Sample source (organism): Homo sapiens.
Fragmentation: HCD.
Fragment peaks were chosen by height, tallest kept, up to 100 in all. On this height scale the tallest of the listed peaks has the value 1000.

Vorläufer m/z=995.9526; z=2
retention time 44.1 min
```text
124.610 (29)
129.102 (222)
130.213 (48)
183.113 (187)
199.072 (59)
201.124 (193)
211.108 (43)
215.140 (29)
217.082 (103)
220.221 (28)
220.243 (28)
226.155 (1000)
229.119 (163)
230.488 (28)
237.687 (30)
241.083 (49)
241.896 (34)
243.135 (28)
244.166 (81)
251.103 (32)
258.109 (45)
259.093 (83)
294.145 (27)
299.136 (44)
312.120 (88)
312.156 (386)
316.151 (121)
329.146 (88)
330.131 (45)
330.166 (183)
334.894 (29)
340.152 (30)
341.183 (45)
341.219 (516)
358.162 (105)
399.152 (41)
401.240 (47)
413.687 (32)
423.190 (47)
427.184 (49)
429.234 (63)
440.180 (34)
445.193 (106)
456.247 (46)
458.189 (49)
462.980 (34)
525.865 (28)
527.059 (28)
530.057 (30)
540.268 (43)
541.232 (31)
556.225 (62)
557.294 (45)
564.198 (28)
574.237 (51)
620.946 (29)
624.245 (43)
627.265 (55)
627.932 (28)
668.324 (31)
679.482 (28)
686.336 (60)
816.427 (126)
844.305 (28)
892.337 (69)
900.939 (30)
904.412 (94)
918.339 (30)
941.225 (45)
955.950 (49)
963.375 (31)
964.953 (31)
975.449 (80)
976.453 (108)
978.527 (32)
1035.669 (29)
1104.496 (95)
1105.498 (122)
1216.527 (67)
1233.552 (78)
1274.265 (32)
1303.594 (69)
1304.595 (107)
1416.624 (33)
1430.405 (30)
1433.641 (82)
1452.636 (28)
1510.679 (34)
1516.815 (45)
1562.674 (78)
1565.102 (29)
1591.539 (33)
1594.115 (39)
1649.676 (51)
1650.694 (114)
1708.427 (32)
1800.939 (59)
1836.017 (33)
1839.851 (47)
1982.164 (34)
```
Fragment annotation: 183.113: b2-H2O | 201.124: b2 | 226.155: y2-H2O | 244.166: y2 | 312.120: internal-EEA-H2O | 312.156: b3-H2O | 316.151: internal-SEV | 329.146: internal-EAQ | 330.131: internal-EEA | 330.166: b3 | 340.152: internal-EVE-H2O | 341.183: internal-DPK | 341.219: y3 | 358.162: internal-EVE | 401.240: a4 | 429.234: b4 | 445.193: internal-SEVE | 456.247: y4 | 458.189: internal-EEAQ | 540.268: b5-H2O | 557.294: y5 | 668.324: y6-H2O | 686.336: y6 | 904.412: y8 | 975.449: y9 | 976.453: y9+i | 1104.496: y10 | 1105.498: y10+i | 1303.594: y12 | 1304.595: y12+i | 1649.676: b15
Ranking: {"LSEVEEAQEASMETDPKP via the M+1 peak": 0.90}
PTMs: none; Molecular formula: C82H132N20O35S; Backbone bonds with an ion: 12 of 17; Protein match: THO complex subunit 7 (THOC7, Q6I9Y2); Protein positions: 187-204; Neutral mass: 1989.891 Da (M+1 peak)